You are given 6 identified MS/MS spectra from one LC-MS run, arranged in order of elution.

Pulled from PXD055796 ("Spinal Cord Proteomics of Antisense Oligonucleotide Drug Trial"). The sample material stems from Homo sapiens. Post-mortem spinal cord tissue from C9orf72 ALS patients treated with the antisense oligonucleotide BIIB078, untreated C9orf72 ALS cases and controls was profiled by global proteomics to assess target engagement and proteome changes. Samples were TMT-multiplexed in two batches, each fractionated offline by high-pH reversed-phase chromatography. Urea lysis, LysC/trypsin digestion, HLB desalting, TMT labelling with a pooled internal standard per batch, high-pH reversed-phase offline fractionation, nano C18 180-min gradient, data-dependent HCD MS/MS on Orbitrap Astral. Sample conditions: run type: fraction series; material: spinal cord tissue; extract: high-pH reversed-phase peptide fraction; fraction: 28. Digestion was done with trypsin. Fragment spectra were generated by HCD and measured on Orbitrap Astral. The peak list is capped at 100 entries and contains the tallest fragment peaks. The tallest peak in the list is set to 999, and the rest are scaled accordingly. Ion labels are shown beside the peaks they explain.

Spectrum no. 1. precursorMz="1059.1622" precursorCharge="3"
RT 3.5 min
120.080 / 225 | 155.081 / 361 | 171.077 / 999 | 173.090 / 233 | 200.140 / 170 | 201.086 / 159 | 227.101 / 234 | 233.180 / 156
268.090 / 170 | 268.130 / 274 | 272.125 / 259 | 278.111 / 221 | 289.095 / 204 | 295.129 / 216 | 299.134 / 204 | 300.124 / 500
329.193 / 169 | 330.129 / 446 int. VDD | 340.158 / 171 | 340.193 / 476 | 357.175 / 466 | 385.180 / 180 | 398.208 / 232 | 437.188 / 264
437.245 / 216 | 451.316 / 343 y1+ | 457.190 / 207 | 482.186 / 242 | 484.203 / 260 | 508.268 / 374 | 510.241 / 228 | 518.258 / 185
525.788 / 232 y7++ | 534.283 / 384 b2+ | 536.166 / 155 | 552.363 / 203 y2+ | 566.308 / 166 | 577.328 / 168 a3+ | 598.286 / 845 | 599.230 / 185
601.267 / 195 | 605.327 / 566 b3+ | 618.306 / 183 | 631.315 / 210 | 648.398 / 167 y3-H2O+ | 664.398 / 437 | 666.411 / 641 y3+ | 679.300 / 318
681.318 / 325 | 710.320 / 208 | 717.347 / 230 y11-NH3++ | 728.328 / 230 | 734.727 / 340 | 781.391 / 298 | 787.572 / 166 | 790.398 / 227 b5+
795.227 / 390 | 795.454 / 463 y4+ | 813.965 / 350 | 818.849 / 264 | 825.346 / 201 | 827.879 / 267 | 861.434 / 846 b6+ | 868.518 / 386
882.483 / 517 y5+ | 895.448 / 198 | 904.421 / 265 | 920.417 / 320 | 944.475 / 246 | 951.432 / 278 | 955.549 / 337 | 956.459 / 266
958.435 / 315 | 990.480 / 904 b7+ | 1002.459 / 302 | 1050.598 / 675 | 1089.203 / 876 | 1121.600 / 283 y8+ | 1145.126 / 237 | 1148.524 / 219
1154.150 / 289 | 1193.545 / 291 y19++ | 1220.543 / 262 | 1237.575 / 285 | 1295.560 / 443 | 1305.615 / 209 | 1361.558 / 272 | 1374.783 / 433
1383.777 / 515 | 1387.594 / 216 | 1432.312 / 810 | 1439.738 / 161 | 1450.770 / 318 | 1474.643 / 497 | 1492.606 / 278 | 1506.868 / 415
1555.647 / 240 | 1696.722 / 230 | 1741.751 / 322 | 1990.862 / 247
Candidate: (tmtpro)-NDAGQAEC(cam)SC(cam)QVTVDDAPASENTK(tmtpro)
Estimated probability: 99%
Other possibilities: none
Molecular formula: C115[13C]14H209N33[15N]4O51S2; Intensity explained: 21%; Bond coverage: 12 of 23; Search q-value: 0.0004; Species: Homo sapiens; Measured neutral mass: 3174.465 Da

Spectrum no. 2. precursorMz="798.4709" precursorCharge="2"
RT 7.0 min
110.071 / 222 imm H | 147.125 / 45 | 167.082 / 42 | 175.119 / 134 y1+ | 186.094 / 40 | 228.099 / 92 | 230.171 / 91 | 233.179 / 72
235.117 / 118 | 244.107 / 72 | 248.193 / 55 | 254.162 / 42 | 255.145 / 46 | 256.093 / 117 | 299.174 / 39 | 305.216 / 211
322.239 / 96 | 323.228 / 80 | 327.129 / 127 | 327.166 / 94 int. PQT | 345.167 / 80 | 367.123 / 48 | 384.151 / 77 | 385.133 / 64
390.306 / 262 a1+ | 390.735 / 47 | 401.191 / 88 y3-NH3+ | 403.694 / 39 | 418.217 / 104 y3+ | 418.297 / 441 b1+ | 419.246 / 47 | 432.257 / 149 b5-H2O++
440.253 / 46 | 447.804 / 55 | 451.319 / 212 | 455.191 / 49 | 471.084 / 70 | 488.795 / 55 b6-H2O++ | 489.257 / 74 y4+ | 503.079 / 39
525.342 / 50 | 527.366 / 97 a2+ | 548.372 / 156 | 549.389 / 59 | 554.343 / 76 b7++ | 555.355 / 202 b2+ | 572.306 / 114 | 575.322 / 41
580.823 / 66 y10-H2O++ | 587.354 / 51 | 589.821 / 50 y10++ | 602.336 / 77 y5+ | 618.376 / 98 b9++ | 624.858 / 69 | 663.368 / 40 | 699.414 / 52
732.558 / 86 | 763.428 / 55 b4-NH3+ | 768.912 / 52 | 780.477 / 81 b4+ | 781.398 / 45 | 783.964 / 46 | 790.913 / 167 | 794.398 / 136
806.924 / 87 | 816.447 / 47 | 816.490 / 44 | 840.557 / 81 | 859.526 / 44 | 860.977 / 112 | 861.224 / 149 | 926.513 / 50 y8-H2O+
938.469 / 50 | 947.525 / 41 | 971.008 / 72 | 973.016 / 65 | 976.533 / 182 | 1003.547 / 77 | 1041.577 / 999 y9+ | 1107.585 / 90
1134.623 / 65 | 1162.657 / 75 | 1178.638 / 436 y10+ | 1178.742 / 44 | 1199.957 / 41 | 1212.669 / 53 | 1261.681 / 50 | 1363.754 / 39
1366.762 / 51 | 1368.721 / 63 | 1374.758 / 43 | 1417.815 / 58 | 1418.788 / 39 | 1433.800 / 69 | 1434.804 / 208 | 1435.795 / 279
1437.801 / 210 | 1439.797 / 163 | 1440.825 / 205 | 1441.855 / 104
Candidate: (tmtpro)-IHPQTIIAGWR
Estimated probability: 99%
Other possibilities: none
Molecular formula: C68[13C]7H119N19[15N]2O17; Intensity explained: 38%; Bond coverage: 8 of 10; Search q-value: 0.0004; Species: Homo sapiens; Measured neutral mass: 1594.927 Da

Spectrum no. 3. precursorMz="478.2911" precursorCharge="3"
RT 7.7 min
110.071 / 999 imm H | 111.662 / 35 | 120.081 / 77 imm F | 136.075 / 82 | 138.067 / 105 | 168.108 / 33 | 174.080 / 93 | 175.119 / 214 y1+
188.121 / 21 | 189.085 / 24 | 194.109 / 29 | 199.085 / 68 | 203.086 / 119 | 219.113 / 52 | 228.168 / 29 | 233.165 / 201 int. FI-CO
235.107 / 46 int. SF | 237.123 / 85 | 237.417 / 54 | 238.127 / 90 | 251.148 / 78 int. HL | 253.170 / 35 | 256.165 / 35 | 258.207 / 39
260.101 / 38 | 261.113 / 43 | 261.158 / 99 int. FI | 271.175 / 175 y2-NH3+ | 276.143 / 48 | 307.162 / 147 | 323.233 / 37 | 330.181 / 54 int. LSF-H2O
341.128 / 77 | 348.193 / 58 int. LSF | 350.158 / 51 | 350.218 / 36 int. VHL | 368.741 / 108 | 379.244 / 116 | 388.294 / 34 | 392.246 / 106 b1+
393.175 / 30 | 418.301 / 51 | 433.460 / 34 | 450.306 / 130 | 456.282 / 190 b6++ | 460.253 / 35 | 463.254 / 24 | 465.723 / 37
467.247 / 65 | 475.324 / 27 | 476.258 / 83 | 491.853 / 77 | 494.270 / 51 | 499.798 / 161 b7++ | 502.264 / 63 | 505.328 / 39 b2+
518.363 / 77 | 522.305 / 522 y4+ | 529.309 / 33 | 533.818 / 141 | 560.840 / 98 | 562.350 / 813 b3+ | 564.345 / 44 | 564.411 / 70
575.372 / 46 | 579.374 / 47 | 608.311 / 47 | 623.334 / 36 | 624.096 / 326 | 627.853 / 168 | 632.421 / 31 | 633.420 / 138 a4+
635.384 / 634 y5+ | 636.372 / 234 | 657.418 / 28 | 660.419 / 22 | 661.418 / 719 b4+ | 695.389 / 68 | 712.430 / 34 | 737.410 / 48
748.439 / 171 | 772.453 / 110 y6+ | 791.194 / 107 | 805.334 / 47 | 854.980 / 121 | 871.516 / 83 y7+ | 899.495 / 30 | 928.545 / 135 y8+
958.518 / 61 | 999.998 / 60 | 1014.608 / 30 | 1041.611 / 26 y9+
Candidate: (tmtpro)-SLGVHLSFIR
Estimated probability: 99%
Other possibilities: none
Molecular formula: C60[13C]7H110N16[15N]2O16; Intensity explained: 55%; Bond coverage: 8 of 9; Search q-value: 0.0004; Measured neutral mass: 1431.851 Da

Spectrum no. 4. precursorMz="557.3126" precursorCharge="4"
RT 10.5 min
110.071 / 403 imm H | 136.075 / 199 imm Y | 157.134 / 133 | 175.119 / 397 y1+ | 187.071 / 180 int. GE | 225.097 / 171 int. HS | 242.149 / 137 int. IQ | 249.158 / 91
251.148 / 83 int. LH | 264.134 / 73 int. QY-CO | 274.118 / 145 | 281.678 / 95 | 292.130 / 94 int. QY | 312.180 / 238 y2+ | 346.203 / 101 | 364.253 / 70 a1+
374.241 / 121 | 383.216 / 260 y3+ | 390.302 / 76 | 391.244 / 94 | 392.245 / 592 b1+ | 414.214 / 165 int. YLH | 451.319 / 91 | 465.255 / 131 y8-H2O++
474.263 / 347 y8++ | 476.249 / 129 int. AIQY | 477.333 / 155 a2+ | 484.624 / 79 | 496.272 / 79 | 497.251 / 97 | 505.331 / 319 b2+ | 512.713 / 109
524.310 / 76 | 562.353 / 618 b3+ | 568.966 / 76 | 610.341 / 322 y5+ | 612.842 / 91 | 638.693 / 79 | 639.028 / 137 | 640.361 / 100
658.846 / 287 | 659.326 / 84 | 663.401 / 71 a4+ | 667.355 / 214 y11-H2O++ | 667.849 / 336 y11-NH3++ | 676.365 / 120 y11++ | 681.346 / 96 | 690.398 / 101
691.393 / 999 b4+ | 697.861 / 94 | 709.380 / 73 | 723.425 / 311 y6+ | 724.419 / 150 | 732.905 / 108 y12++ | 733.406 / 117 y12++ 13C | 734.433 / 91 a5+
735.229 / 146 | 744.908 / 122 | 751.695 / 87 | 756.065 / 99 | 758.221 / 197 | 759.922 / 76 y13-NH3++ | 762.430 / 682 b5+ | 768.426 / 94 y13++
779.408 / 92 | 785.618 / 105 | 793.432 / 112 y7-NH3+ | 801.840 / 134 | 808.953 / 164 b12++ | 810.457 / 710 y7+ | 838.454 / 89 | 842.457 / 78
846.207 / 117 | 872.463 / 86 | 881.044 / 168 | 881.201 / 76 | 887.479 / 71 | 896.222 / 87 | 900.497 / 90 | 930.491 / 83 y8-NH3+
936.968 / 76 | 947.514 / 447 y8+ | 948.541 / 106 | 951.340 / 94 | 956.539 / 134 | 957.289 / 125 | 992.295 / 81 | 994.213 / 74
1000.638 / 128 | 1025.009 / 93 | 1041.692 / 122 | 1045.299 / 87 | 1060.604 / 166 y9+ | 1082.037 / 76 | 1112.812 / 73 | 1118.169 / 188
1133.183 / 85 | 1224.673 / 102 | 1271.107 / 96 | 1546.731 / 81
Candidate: (tmtpro)-SIGEAIQYLHSINIAHR
Estimated probability: 99%
Other possibilities: none
Molecular formula: C93[13C]7H161N27[15N]2O28; Intensity explained: 61%; Bond coverage: 14 of 16; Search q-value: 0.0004; Species: Homo sapiens; Measured neutral mass: 2225.221 Da

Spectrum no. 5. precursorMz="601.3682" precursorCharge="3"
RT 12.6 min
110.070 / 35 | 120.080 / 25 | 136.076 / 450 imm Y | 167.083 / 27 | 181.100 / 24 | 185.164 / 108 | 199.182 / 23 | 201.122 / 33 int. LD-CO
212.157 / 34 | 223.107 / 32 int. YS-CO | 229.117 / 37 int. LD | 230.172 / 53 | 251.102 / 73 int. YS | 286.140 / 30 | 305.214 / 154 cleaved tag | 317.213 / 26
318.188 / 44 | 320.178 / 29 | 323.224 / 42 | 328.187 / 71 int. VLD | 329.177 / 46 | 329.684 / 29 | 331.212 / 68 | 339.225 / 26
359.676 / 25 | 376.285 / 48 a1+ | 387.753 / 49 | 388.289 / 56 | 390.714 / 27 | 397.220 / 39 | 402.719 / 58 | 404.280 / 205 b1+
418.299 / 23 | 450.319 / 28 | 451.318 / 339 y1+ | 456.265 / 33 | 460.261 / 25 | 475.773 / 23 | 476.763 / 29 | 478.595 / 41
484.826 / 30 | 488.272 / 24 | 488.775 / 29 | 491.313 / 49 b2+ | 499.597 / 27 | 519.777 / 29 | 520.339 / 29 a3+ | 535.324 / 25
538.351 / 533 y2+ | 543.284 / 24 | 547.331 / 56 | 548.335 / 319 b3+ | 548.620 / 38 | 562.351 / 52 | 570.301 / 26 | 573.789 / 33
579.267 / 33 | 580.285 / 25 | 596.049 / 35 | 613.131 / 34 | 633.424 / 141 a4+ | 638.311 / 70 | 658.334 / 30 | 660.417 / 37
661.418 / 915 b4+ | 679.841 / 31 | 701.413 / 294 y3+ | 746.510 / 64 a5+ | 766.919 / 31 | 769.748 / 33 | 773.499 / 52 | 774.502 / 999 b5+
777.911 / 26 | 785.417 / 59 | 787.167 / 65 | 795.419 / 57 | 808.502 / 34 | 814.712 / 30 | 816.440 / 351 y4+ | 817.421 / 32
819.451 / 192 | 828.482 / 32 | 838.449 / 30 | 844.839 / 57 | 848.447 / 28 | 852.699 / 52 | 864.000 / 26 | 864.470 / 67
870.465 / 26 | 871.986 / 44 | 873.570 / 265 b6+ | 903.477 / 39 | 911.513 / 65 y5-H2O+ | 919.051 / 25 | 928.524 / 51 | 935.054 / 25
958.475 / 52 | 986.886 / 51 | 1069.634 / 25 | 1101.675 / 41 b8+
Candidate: (tmtpro)-VSGLLVLDYSK(tmtpro)
Estimated probability: 99%
Other possibilities: none
Molecular formula: C71[13C]14H142N14[15N]4O23; Intensity explained: 64%; Bond coverage: 10 of 10; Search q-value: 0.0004; Species: Homo sapiens; Measured neutral mass: 1801.083 Da

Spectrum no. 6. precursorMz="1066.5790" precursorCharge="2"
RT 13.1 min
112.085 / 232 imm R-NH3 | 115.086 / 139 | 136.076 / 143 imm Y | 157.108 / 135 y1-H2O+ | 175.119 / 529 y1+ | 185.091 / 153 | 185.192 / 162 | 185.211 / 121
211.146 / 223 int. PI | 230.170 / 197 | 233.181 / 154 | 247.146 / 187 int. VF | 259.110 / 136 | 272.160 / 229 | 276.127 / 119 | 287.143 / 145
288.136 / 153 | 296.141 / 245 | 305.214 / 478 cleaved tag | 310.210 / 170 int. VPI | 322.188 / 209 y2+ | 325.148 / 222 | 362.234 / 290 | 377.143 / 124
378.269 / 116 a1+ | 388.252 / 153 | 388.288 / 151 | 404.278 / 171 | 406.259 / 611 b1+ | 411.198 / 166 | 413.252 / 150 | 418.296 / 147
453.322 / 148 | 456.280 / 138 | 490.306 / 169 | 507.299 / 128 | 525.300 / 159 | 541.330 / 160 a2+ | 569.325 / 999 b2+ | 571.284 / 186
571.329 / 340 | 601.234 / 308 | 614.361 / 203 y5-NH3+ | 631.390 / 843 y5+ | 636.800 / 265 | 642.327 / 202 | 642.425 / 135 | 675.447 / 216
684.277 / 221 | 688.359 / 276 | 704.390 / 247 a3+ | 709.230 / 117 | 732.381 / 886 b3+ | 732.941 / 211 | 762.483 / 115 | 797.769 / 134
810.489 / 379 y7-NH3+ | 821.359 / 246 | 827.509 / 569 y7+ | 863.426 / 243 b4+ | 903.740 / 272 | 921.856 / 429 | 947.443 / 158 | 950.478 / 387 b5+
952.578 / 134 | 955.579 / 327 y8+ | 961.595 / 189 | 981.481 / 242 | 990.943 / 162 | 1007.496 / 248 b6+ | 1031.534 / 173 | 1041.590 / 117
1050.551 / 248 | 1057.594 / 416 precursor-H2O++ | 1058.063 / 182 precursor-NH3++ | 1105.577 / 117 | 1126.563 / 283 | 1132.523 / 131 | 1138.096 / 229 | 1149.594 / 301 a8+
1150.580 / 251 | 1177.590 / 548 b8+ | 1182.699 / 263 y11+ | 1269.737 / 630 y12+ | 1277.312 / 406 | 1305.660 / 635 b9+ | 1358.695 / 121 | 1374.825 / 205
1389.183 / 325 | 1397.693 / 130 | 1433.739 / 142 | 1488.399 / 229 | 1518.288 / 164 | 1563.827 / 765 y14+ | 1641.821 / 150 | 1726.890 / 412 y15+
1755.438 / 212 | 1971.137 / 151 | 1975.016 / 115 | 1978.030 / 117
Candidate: (tmtpro)-TYYMSGGLQPVPIVFR
Estimated probability: 99%
Other possibilities: none
Molecular formula: C94[13C]7H155N21[15N]2O25S; Intensity explained: 50%; Bond coverage: 11 of 15; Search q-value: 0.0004; Species: Homo sapiens; Measured neutral mass: 2131.143 Da